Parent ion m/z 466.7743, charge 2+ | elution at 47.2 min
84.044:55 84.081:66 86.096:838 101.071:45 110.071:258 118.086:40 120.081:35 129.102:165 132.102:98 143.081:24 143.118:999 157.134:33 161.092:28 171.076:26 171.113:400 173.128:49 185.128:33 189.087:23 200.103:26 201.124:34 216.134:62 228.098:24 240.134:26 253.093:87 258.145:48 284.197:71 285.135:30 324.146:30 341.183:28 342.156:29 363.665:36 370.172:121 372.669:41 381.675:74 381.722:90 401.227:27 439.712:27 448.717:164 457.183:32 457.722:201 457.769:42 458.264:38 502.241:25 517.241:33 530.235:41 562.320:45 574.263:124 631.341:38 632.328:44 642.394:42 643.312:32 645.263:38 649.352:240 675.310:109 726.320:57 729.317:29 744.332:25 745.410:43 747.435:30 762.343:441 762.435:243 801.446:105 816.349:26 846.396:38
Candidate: GLLSKSSQI [high, 95%]
Mods: none
Precursor mass error: +0.2 ppm
From protein: Lysine-specific demethylase 3A (KDM3A, Q9Y4C1)
Residues: 367-375
Organism: Homo sapiens
Neutral mass: 931.534 Da
Interpreted peaks: 143.118 a2; 86.096 imm(L/I); 171.113 b2; 762.435 y7; 649.352 y6; 801.446 b8; 132.102 y1; 381.722 y7++; 284.197 b3; 84.081 imm(K-NH3); 216.134 internal SK; 84.044 imm(Q-NH3); 173.128 internal LS-CO; 101.071 imm(Q); 562.320 y5; 632.328 y6-NH3; 745.410 y7-NH3; 457.769 prec-H2O++; 631.341 y6-H2O; 458.264 prec-NH3++; 201.124 internal LS; 401.227 b8++

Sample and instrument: The sample originates from Homo sapiens. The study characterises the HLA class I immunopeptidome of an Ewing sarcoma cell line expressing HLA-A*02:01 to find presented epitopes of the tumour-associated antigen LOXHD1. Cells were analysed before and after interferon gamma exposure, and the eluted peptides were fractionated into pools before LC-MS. Experimental condition: run type: fraction series; strain: SK-N-MC expressing HLA-A*02:01; material: cells; health: Ewing sarcoma; treatment: interferon gamma; dose: 100 IU/mL; time: 24 h; extract: HLA class I peptides (bb7.2 immunoprecipitation); fraction: 7. Protease: none. Recorded with HCD fragmentation (instrument: Orbitrap Fusion).